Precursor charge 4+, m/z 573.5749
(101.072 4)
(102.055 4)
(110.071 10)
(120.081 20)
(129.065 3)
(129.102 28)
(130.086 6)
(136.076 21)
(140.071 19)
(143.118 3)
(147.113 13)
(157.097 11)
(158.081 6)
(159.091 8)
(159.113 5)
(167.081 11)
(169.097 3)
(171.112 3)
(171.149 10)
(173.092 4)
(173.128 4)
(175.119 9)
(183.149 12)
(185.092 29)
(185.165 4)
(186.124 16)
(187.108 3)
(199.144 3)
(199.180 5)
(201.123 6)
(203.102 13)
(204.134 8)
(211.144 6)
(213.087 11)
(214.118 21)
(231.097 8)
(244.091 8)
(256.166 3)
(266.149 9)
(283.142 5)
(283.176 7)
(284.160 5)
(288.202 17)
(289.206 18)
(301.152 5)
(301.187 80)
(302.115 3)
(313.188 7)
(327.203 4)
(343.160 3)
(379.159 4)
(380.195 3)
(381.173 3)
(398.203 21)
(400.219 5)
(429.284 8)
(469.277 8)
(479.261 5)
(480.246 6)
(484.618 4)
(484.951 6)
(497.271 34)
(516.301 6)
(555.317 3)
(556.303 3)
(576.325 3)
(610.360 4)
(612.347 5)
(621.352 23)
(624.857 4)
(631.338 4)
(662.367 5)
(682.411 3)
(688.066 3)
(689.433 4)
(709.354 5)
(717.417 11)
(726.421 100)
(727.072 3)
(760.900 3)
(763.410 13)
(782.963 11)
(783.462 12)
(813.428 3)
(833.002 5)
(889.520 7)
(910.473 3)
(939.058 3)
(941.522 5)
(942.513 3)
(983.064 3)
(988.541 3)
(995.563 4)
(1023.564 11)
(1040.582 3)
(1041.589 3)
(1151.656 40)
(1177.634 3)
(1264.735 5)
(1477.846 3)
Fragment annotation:
| m/z | ion |
|---|---|
| 102.055 | a1 |
| 120.081 | imm F |
| 129.102 | y1-H2O |
| 130.086 | y1-NH3 |
| 147.113 | y1 |
| 186.124 | y2-H2O |
| 187.108 | y2-NH3 |
| 203.102 | a2 |
| 204.134 | y2 |
| 213.087 | b2-H2O |
| 231.097 | b2 |
| 283.142 | int(SVN-H2O) |
| 283.176 | y3-H2O |
| 284.160 | y3-NH3 |
| 301.152 | int(SVN) |
| 301.187 | y3 |
| 313.188 | int(VNV) |
| 327.203 | int(NVI) |
| 398.203 | int(PSVN) |
| 400.219 | int(SVNV) |
| 429.284 | y4 |
| 484.618 | y13 3+ |
| 484.951 | y13 3+ 13C |
| 497.271 | int(PSVNV) |
| 610.360 | int(PSVNVI) |
| 612.347 | y11-H2O 2+ |
| 621.352 | y11 2+ |
| 689.433 | y6 |
| 709.354 | b7-H2O |
| 717.417 | y13-H2O 2+ |
| 726.421 | y13 2+ |
| 782.963 | y14 2+ |
| 783.462 | y14 2+ 13C |
| 889.520 | y16 2+ |
| 939.058 | y17 2+ |
| 988.541 | y9 |
Match: ETPSVNVIPLPRPSDFIKPGK 99%
Chemical formula: C105H171N27O30
Precursor mass error: +0.9 ppm
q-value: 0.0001
Order not fixed by the main ion series: E1-T2, P3-S4, N6-V7, P9-L10, P11-R12, P13-D15, F16-I17

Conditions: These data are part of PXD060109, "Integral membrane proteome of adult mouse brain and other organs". The biological material was derived from Mus musculus. Experimental condition: genotype: wild type; material: skeletal muscle; extract: integral membrane fraction (carbonate-extracted); time: adult. The protein sample was treated with trypsin for digestion.